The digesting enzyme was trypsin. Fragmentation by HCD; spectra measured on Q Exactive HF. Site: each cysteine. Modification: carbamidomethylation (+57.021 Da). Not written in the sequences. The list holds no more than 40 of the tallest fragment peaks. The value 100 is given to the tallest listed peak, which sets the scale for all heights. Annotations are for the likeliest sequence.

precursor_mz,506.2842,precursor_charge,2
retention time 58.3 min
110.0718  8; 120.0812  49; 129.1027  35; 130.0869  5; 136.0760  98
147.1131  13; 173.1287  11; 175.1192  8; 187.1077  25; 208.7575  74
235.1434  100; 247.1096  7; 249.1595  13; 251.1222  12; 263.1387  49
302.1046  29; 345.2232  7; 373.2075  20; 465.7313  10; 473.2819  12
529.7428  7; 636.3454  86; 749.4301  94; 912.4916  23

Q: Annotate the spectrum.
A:
Y immonium 136.0760
y1 175.1192
a2 235.1434
b2 263.1387
y3 345.2232
y4 473.2819
y5 636.3454
y6 749.4301
y7 912.4916

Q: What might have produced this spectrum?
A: VYIYQAVR, almost certain, 99%

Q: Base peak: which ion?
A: The signal at m/z 235.1434 corresponds to a2, namely the first 2 residues (VY), charge 1+, minus CO.

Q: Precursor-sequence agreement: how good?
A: theoretical_mz=506.2847; error=-1.1 ppm.

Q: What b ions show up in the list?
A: b2.

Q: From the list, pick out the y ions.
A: y1, y3, y4, y5, y6 and y7.